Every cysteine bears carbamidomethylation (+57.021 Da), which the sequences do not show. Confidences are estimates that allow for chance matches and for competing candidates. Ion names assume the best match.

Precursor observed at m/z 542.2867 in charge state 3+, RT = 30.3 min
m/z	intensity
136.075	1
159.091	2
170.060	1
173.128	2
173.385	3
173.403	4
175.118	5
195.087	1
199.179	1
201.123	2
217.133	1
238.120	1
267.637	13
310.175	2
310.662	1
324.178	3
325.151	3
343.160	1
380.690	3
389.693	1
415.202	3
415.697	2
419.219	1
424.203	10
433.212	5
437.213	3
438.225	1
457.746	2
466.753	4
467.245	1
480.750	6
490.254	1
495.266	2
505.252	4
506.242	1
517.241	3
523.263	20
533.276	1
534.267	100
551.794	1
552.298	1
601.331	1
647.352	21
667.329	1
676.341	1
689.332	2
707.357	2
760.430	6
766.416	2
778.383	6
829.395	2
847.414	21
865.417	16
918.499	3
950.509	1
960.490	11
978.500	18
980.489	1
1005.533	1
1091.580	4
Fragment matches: 175.118 is y1, 437.213 is y3, 534.267 is y4, 267.637 is y4++, 647.352 is y5, 324.178 is y5++, 760.430 is y6, 918.499 is y8, 1005.533 is y9, 551.794 is y10++, 601.331 is y11++, 195.087 is b2, 523.263 is b5, 310.662 is b6++, 778.383 is b8, 389.693 is b8++, 865.417 is b9, 433.212 is b9++, 978.500 is b10, 1091.580 is b11, 517.241 is y4-NH3, 505.252 is b5-H2O, 506.242 is b5-NH3, 689.332 is b7-H2O, 380.690 is b8-H2O++, 847.414 is b9-H2O, 424.203 is b9-H2O++, 960.490 is b10-H2O, 480.750 is b10-H2O++, 495.266 is a5, 950.509 is a10, 173.128 is internal SL-CO, 201.123 is internal SL, 343.160 is internal PSAS, 552.298 is y10++ M+1
Peptide: GHTQVPSASLIPFDR, almost certain
Molecular formula: C72H113N21O22 | Precursor mass error: +0.8 ppm | Cleavages seen: 11 of 14 | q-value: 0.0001 | Protein: Alanine--tRNA ligase (alaS, A0A0D8FXD1) | Protein positions: 18-32 | Organism: Ferrimicrobium acidiphilum | Measured neutral mass: 1623.838 Da | Order not fixed by the main ion series: G1-H2, T3-Q4, F13-D14

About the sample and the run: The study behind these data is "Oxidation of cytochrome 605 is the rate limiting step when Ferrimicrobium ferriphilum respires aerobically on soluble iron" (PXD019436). The sample derives from Ferrimicrobium acidiphilum DSM 19497. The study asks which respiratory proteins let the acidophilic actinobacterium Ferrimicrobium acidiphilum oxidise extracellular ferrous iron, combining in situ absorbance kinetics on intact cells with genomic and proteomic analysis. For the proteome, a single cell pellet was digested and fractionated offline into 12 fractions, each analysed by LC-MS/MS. The sample: run type: fraction series; strain: DSM 19497; material: cells; fraction: basic reverse phase fraction 11. Cleaved with trypsin. Acquisition details: instrument Orbitrap Fusion, fragmentation HCD.